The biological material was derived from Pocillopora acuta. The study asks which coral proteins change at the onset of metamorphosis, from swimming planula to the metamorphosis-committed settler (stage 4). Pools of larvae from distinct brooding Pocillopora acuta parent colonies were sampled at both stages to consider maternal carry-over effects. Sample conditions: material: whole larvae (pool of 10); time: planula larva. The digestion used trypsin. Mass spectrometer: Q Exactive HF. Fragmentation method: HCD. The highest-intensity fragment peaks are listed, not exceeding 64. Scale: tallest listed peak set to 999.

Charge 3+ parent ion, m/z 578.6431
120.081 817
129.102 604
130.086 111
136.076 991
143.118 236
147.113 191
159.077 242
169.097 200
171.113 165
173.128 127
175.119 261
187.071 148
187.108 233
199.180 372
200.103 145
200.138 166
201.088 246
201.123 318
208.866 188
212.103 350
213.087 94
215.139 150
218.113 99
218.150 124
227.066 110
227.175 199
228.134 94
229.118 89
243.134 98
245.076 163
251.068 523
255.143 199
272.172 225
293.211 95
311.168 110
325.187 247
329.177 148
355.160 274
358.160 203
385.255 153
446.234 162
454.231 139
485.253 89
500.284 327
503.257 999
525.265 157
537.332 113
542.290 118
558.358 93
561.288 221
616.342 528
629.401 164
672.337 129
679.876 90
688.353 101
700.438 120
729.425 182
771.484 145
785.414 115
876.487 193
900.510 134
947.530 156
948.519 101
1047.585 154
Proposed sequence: GLYPAADVAFLLGSSPR
Reliability: 99%
Monoisotopic mass: 1732.9148 Da
Precursor mass error: -4.2 ppm
Explained intensity: 40%
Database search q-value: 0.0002
Neutral mass: 1732.907 Da
Order taken from the database: G1-L2, Y3-V8
Ions assigned: y5 (503.257), imm. Y (136.076), imm. F (120.081), y6 (616.342), int PAAD (355.160), y1 (175.119), a2 (143.118), y2 (272.172), y2-NH3 (255.143), y8 (876.487), y7 (729.425), b2 (171.113), y4 (446.234), int PAADVA (525.265), y9 (947.530), int PAADV (454.231)